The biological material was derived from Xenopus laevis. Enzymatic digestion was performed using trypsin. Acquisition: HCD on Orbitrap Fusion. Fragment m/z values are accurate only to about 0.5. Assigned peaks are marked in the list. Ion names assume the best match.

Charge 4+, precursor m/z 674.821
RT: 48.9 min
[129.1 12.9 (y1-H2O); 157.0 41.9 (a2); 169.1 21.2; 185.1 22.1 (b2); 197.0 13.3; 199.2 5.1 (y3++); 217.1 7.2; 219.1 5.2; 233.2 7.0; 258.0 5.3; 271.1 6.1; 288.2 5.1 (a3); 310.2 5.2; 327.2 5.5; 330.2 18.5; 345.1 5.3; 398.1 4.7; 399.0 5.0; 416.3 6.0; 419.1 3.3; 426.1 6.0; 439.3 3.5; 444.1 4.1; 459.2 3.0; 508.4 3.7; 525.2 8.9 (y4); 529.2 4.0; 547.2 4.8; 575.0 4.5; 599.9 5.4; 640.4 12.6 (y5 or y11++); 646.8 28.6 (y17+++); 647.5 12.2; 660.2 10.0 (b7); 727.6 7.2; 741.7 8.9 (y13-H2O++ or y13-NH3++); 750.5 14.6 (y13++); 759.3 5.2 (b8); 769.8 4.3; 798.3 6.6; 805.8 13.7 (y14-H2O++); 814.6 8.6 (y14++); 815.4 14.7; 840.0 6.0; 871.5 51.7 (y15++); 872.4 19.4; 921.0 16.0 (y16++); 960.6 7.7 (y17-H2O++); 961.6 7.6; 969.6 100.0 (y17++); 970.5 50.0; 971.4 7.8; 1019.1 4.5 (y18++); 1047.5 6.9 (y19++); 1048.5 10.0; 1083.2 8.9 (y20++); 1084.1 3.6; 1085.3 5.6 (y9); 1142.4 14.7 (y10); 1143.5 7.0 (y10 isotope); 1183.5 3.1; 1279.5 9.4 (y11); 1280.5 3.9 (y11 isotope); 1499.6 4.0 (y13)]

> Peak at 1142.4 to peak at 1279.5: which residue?
Taking the difference yields 137.1, in agreement with histidine (H), residue mass 137.1.

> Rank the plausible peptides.
AIMSEAGVPVIEGYHGDDQSDQHLK
Match confidence: 0.99

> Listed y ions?
y3, y4, y9, y10, y11, y13, y14, y15, y16, y17, y18, y19 and y20.

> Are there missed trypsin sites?
No site was missed.